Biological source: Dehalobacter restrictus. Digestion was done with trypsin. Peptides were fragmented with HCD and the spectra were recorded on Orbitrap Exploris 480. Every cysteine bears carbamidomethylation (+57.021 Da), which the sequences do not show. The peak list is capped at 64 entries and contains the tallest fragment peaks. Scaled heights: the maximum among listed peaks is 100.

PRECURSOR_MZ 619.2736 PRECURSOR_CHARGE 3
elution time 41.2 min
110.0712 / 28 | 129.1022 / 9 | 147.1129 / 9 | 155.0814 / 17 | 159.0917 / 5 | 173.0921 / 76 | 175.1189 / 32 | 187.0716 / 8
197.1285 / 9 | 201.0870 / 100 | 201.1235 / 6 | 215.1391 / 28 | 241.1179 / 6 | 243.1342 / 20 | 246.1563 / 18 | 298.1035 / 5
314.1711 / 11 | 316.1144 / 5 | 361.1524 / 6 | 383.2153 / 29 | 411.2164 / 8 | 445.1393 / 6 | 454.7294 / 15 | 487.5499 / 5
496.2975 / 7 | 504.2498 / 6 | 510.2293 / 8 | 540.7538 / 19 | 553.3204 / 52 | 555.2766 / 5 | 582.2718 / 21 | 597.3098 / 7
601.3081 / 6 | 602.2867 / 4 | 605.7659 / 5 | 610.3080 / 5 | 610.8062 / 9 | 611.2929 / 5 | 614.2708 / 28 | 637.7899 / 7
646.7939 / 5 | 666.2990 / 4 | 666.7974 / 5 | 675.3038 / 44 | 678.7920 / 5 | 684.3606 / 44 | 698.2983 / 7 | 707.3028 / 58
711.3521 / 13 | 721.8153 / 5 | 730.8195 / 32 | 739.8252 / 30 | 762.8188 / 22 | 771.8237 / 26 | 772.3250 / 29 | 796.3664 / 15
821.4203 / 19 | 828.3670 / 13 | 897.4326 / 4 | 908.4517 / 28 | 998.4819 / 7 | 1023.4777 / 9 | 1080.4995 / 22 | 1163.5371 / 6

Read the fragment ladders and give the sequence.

Converting the precursor at m/z 619.2736 (3+) to neutral mass gives 1854.799 Da.

y fragments, read from the C-terminus, starting with one water and one proton (19.018):
y1 175.1189: +156.1011 = R
y2 246.1563: +71.0374 = A
y3 383.2153: +137.0590 = H
y4 496.2975: +113.0822 = L/I
y5 553.3204: +57.0229 = G
y6 684.3606: +131.0402 = M
y7 821.4203: +137.0597 = H
y8 908.4517: +87.0314 = S
y9 1023.4777: +115.0260 = D
y10 1080.4995: +57.0218 = G
From the last y ion up to MH+: 775.31 = a gap, not read here

Reading the b ions from the N-terminus, with a proton (1.007) as the start:
b2 201.0870: +200.0797 = tentatively A + E, order unknown
b3 314.1711: +113.0841 = L/I

The complement of y 1080.4995 lies 462.14 from b 314.1711: a gap, not read here

So far the sequence reads {200.0797}L{462.14}GDSHMGLHAR, with masses in place of the unread parts. Any L could be I.

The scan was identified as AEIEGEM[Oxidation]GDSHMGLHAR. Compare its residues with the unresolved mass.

- AE: calculated 200.080, observed 200.0797
- EGEM[Oxidation]: calculated 462.142, observed 462.14
The peptide's calculated mass is 1854.799 Da.

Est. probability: 0.99
Annotation:
| m/z | ion |
|---|---|
| 110.0712 | Imm-H |
| 173.0921 | a2 |
| 175.1189 | y1 |
| 187.0716 | int EG |
| 201.0870 | b2 |
| 215.1391 | int EI-CO |
| 243.1342 | int EI |
| 246.1563 | y2 |
| 298.1035 | int EGE-H2O |
| 314.1711 | b3 |
| 316.1144 | int EGE |
| 383.2153 | y3 |
| 411.2164 | y7++ |
| 454.7294 | y8++ |
| 496.2975 | y4 |
| 540.7538 | y10++ |
| 553.3204 | y5 |
| 582.2718 | y11-CH4SO++ |
| 614.2708 | y11++ |
| 646.7939 | y12-CH4SO++ |
| 675.3038 | y13-CH4SO++ |
| 678.7920 | y12++ |
| 684.3606 | y6 |
| 698.2983 | y13-H2O++ |
| 707.3028 | y13++ |
| 739.8252 | y14-CH4SO++ |
| 762.8188 | y14-H2O++ |
| 771.8237 | y14++ |
| 772.3250 | y14++ M+1 |
| 796.3664 | y15-CH4SO++ |
| 821.4203 | y7 |
| 828.3670 | y15++ |
| 908.4517 | y8 |
| 1023.4777 | y9 |
| 1080.4995 | y10 |
| 1163.5371 | y11-CH4SO |